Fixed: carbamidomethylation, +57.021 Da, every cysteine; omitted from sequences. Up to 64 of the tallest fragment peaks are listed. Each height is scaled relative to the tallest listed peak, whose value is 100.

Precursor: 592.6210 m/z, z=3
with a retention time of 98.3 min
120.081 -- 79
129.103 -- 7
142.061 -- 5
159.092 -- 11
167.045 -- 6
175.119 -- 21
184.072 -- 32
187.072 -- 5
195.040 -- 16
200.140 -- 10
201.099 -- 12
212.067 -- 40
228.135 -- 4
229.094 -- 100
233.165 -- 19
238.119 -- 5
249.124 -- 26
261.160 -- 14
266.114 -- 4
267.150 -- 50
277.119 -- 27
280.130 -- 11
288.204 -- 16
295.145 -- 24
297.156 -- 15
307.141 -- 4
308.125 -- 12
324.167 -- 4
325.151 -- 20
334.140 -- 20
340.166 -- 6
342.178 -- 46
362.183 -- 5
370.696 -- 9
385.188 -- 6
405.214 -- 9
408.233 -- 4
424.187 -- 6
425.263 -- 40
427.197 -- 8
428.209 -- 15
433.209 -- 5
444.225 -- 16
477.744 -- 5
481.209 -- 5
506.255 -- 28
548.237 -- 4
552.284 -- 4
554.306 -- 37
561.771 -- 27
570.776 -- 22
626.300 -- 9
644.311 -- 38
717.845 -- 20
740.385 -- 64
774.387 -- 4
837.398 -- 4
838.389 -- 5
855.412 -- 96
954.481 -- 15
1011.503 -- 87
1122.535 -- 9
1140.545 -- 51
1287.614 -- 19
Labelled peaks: y1 +R at 175.119, y2 +I at 288.204, y3 +H at 425.263, y4 +E at 554.306, y5 +W at 740.385, y5++ at 370.696, y6 +D at 855.412, y6++ at 428.209, y7 +V at 954.481, y7++ at 477.744, y8 +G at 1011.503, y8++ at 506.255, y9 +E at 1140.545, y9++ at 570.776, y10 +F at 1287.614, y10++ at 644.311, y11++ +F at 717.845, y12++ +L at 774.387, b2 +NN at 229.094, b3 +L at 342.178, y3-NH3 at 408.233, y5-NH3++ at 362.183, y6-H2O at 837.398, y6-NH3 at 838.389, y9-H2O at 1122.535, y9-H2O++ at 561.771, b2-NH3 at 212.067, b3-H2O at 324.167, b3-NH3 at 325.151, a2 at 201.099, EG internal at 187.072, NL-CO internal at 200.140, NL internal at 228.135, LF-CO internal at 233.165, FE-CO internal at 249.124, LF internal at 261.160, FF-CO internal at 267.150, FE internal at 277.119, FF internal at 295.145, FEG internal at 334.140, FFE internal at 424.187, FEGV internal at 433.209, FFEG internal at 481.209, immonium F at 120.081, immonium W at 159.092
Peptide candidates:
1) NNLFFEGVDWEHIR - very high
Mods: none
Precursor mass error: -0.9 ppm
Share of listed intensity explained: 87%
Bond coverage: 12 of 13
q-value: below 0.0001
From protein: Serine/threonine-protein kinase 38 (Stk38, Q91VJ4)
Location: 378-391
Organism: Mus musculus
Order not shown by the fragments: none

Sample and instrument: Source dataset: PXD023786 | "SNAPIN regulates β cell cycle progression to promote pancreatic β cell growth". The analysed material came from Mus musculus. Recorded for this sample: strain: Min6; material: pancreatic beta cell line cells; treatment: anti-Flag pull-down; extract: Flag immunoprecipitation eluate. enzyme=trypsin. Measured on Orbitrap Fusion Lumos (HCD).